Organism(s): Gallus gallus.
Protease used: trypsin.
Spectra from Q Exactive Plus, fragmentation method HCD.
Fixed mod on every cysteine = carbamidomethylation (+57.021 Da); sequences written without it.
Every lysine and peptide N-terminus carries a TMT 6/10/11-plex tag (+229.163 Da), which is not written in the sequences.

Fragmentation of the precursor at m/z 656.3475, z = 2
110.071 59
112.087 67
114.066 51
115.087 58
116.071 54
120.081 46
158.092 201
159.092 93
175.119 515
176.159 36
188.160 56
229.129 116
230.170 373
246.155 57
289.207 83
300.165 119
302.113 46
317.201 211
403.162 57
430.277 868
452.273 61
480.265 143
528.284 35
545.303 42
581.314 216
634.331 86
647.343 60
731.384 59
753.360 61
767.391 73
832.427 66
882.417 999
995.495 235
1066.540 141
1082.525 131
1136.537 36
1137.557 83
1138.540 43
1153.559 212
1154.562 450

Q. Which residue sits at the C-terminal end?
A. Arginine, i.e. R.

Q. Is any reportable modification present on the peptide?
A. The answer is no.

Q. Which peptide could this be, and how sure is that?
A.
#1 SYTWDIAAR (0.99)

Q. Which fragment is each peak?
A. immonium R-NH3 at 112.087, y1-NH3 at 158.092, immonium W at 159.092, y1 at 175.119, y2-NH3 at 229.129, intact tag at 230.170, y2 at 246.155, a1 at 289.207, y3-NH3 at 300.165, int(WD) at 302.113, b1 at 317.201, int(TWD) at 403.162, y4 at 430.277, a2 at 452.273, b2 at 480.265, y5 at 545.303, b3 at 581.314, prec-H2O²⁺ at 647.343, y6 at 731.384, b4 at 767.391, y7 at 832.427, b5 at 882.417, b6 at 995.495, b7 at 1066.540

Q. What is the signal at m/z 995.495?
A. m/z 995.495 = b6; the first 6 residues (SYTWDI), charge 1+.

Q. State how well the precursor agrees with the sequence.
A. The m/z should be 656.3484 in theory, so the error is -1.3 ppm.

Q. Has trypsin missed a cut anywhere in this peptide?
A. None.

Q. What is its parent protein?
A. Elongation factor Tu (TUFM, A0A1X9WEL5), residues 361 to 369.